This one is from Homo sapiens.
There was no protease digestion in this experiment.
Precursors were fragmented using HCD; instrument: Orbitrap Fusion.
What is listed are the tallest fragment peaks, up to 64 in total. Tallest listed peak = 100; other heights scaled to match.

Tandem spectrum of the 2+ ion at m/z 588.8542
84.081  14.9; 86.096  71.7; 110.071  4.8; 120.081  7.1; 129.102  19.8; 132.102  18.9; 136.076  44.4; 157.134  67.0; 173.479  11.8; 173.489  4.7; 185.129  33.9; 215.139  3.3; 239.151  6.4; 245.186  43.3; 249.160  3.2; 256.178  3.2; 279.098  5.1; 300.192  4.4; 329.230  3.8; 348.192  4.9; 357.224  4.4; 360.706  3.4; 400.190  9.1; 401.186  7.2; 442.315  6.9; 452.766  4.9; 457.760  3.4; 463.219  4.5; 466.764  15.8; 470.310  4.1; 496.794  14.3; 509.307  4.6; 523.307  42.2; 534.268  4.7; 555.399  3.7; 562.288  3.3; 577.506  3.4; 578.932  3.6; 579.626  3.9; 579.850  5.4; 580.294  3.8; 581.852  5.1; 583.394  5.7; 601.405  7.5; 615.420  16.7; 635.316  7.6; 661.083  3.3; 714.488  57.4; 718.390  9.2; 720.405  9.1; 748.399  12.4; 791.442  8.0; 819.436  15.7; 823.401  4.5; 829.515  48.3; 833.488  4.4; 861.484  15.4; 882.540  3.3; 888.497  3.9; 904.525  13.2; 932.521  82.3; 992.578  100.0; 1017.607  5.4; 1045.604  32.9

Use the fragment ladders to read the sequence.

A precursor at m/z 588.8542 with charge 2+ means a neutral mass of 1175.694 Da.

In the y series, reading runs from the C-terminus and begins at water plus a proton (19.018):
y1 132.102: +113.084 = L/I
y2 245.186: +113.084 = L/I
y ion 615.420: +370.234 = a gap of unknown composition
y ion 714.488: +99.068 = V
y ion 829.515: +115.027 = D
y ion 992.578: +163.063 = Y
From the last y ion up to MH+: 184.12 = a gap, perhaps A + L/I

From a start of one proton (1.007), the b ions read from the N-terminal end:
b2 185.129: +184.122 = a gap, perhaps A + L/I
b3 348.192: +163.063 = Y
b4 463.219: +115.027 = D
b5 562.288: +99.069 = V
b6 718.390: +156.102 = R
b7 819.436: +101.046 = T
b8 932.521: +113.085 = L/I
b9 1045.604: +113.083 = L/I
Last b -> MH+ - H2O (whole peptide): 113.09 = L/I

Together the steps give (184.122 Da)YDVRTLLL, with each open stretch written as its mass. Leu and Ile weigh the same, so both are written L.

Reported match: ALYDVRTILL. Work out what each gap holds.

184.122: AL, 184.121 by calculation
Calculated mass 1175.691 Da; observed 1175.694 Da.

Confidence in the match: confident
Peak identities:
132.102 → y1
245.186 → y2
615.420 → y5
714.488 → y6
829.515 → y7
992.578 → y8
496.794 → y8(2+)
185.129 → b2
348.192 → b3
463.219 → b4
562.288 → b5
718.390 → b6
819.436 → b7
932.521 → b8
466.764 → b8(2+)
1045.604 → b9
523.307 → b9(2+)
457.760 → b8-18(2+)
157.134 → a2
791.442 → a7
904.525 → a8
1017.607 → a9
579.850 → precursor-18(2+)
215.139 → TI internal
256.178 → VR internal
279.098 → YD internal
357.224 → VRT internal
470.310 → VRTI internal
534.268 → YDVR internal
86.096 → immonium L/I
136.076 → immonium Y